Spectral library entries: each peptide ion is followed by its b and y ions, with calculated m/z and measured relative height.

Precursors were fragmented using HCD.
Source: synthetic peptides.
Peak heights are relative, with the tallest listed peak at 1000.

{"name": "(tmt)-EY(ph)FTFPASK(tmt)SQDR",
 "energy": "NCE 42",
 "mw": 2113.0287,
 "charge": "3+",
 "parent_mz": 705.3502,
 "mz": [175.119, 290.146, 359.213, 418.204, 475.267, 505.237, 510.785, 559.312, 602.242, 632.846, 683.370, 749.311, 756.904, 805.407, 850.359, 862.494, 949.526, 970.466, 997.427, 1020.564, 1117.616, 1165.517, 1264.685, 1365.732, 1512.801],
 "intensity": [1000, 70, 480, 80, 70, 160, 40, 420, 410, 100, 80, 280, 40, 20, 220, 20, 60, 140, 140, 70, 340, 20, 60, 60, 30],
 "annotation": ["y1", "y2", "b1", "y3", "y6 2+", "y4", "y7 2+", "y8 2+", "b2", "y9 2+", "y10 2+", "b3", "y11 2+", "b9 2+", "b4", "y5", "y6", "b12 2+", "b5", "y7", "y8", "b7", "y9", "y10", "y11"]}

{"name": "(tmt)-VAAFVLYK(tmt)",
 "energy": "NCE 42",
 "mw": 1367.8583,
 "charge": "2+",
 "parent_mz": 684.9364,
 "mz": [329.239, 376.276, 400.276, 471.313, 539.339, 618.381, 652.423, 717.450, 751.492, 830.534, 898.560, 969.597, 993.597, 1040.634],
 "intensity": [950, 750, 870, 1000, 680, 990, 450, 570, 190, 240, 110, 80, 40, 130],
 "annotation": ["b1", "y1", "b2", "b3", "y2", "b4", "y3", "b5", "y4", "b6", "y5", "y6", "b7", "y7"]}

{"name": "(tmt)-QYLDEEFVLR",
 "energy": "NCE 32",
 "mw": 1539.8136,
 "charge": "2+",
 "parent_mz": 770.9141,
 "mz": [175.119, 288.203, 358.229, 387.271, 521.292, 534.340, 634.376, 663.382, 749.403, 792.425, 878.446, 907.452, 1007.488, 1020.536, 1154.557, 1183.599, 1253.625, 1366.709],
 "intensity": [760, 120, 890, 70, 360, 410, 240, 260, 990, 1000, 370, 200, 770, 270, 500, 530, 310, 230],
 "annotation": ["y1", "y2", "b1", "y3", "b2", "y4", "b3", "y5", "b4", "y6", "b5", "y7", "b6", "y8", "b7", "y9", "b8", "b9"]}

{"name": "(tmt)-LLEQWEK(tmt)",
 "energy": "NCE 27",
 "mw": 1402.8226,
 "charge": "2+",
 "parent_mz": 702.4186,
 "mz": [343.254, 376.276, 456.338, 505.318, 585.381, 691.398, 713.440, 819.456, 899.519, 948.499, 1028.561, 1061.583],
 "intensity": [1000, 800, 600, 430, 760, 500, 480, 580, 160, 440, 350, 460],
 "annotation": ["b1", "y1", "b2", "y2", "b3", "y3", "b4", "y4", "b5", "y5", "b6", "y6"]}